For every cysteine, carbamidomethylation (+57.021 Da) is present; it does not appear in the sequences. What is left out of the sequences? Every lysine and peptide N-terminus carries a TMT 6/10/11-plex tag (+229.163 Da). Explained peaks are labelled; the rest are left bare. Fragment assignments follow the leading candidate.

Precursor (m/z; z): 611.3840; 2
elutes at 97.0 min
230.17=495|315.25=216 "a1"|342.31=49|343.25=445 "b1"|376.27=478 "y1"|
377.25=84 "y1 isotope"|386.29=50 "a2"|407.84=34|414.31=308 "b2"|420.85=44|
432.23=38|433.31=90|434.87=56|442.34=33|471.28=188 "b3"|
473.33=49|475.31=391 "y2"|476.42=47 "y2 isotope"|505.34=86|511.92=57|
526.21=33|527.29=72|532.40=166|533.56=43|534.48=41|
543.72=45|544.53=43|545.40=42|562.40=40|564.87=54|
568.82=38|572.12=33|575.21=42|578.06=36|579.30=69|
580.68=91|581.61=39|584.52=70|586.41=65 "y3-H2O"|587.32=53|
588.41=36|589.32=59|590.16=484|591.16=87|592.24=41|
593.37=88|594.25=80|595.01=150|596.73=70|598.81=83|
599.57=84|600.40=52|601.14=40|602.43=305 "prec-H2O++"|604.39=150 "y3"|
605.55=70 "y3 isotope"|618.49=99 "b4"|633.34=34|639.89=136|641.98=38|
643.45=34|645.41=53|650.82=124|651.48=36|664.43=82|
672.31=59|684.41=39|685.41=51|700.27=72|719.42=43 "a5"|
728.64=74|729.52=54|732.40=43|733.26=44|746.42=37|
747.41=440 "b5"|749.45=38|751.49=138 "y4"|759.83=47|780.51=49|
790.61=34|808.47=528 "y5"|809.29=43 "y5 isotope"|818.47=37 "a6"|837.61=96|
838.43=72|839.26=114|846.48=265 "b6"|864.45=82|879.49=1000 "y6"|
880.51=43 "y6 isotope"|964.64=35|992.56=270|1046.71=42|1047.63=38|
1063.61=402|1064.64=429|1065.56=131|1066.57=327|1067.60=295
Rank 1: IAGFEVK
Conf.: confident, 99%
Calculated mass: 1220.7535 Da; Source protein: F-box only protein 11 (FBXO11, Q86XK2); Protein positions: 479-485; Protein's organism: Homo sapiens; Neutral mass: 1220.753 Da; Order taken from the database: none

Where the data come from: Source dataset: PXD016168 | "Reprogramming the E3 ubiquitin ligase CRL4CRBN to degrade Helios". Sample origin: Homo sapiens. Protease used: trypsin. Fragmentation was carried out by CID, with Orbitrap Fusion Lumos as the instrument. Fragment masses are of low resolution, good to about 0.5 m/z.